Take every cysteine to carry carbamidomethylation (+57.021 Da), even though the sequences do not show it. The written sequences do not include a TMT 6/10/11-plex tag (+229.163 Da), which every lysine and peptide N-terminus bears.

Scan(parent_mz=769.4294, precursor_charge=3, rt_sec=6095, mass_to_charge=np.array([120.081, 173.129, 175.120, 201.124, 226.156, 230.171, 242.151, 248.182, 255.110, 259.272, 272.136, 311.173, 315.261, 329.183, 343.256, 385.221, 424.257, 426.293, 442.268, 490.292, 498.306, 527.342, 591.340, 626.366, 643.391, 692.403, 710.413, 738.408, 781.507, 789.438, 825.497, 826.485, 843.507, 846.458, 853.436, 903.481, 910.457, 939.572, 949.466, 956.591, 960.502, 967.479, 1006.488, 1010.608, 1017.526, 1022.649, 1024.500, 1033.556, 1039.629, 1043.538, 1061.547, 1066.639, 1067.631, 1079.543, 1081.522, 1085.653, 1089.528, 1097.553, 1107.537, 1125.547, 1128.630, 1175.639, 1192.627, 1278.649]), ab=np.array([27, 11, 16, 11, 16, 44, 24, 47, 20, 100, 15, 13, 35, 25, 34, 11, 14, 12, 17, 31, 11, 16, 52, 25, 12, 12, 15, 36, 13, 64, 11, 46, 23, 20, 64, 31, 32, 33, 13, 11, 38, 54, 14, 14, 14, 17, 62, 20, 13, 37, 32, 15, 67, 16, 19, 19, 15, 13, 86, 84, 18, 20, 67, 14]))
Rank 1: IMTFDGGGTLGALSLQLLNR (90%)
Mods: only the fixed ones; Mass error: -0.1 ppm; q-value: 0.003; Taxon: Bacillus subtilis; Neutral mass: 2305.266 Da
Explained peaks: 175.120 y1, 643.391 y5, 843.507 y7, 956.591 y8, 343.256 b1, 272.136 y2-NH3, 385.221 y3-NH3, 498.306 y4-NH3, 626.366 y5-NH3, 825.497 y7-H2O, 826.485 y7-NH3, 939.572 y8-NH3, 1010.608 y9-NH3, 1066.639 y10-H2O, 1067.631 y10-NH3, 315.261 a1, 242.151 LGA internal, 311.173 SLQ-H2O internal, 329.183 SLQ internal, 442.268 LSLQ internal, 120.081 Imm-F, 230.171 whole tag

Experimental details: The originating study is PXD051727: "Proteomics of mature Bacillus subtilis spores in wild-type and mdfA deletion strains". This one is from Bacillus subtilis PY79. Sample details: strain: PY79; material: mature spores; extract: high pH reversed-phase peptide fraction; fraction: 8. Proteins were cut into peptides with trypsin. Tandem mass spectra were obtained on Orbitrap Fusion.